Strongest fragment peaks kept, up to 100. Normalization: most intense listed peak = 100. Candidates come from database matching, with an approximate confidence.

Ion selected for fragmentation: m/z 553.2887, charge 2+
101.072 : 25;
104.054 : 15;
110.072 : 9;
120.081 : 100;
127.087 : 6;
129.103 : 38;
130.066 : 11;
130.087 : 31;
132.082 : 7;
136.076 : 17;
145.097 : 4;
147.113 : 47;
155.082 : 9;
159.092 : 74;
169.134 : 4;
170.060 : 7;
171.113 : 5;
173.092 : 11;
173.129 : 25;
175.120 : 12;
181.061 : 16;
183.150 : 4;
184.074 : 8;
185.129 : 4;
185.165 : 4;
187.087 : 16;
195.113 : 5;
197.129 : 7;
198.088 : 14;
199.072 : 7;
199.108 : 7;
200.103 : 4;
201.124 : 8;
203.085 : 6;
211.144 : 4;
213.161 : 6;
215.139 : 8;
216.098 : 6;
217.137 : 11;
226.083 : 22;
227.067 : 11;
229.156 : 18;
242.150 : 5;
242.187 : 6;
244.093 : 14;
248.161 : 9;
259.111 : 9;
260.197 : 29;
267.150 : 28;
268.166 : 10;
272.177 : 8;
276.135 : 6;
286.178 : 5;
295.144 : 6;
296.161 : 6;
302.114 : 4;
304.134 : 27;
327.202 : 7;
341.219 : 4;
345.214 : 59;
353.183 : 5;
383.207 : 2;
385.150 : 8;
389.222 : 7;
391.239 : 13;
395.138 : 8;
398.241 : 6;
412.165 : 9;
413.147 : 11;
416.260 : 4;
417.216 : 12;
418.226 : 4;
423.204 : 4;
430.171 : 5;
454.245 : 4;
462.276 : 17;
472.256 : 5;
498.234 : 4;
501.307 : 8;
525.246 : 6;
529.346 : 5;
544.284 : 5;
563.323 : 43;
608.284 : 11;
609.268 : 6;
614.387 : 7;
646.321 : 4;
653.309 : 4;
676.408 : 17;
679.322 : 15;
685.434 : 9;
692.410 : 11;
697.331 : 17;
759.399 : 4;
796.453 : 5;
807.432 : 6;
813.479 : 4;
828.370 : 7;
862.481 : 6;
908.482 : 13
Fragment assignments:
- y1+, 147.113
- y2+, 260.197
- y3+, 391.239
- y4+, 462.276
- y5+, 563.323
- y6+, 676.408
- y7+, 862.481
- b2+, 244.093
- b3+, 430.171
- y1-H2O+, 129.103
- y1-NH3+, 130.087
- y2-H2O+, 242.187
- b2-H2O+, 226.083
- b2-NH3+, 227.067
- b3-H2O+, 412.165
- b3-NH3+, 413.147
- b4-H2O+, 525.246
- b6-H2O+, 697.331
- b7-H2O+, 828.370
- a1+, 101.072
- a2+, 216.098
- prec-H2O++, 544.284
- internal-ITA-H2O, 268.166
- internal-ITA, 286.178
- internal-TAM, 304.134
- internal-ITAM, 417.216
- internal-WITA, 472.256
- M immonium, 104.054
- W immonium, 159.092
Proposed sequence: QDWITAMIK, probability 0.99
Modifications: none; Formula: C50H80N12O14S; Share of listed intensity explained: 43%; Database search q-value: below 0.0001; Source protein: Importin-95 (NCU02011, Q7SFM1); Species: Neurospora crassa

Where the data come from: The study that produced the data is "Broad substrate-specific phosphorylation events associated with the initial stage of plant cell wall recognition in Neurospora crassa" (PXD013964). Species of origin: Neurospora crassa. Experimental condition: strain: FGSC 2489; genotype: wild type; medium: Vogel's salts, pre-grown on 2% sucrose; treatment: D-xylose; dose: 2 mM; time: 2 minute. Cleavage enzyme: trypsin. Instrument used: Q Exactive.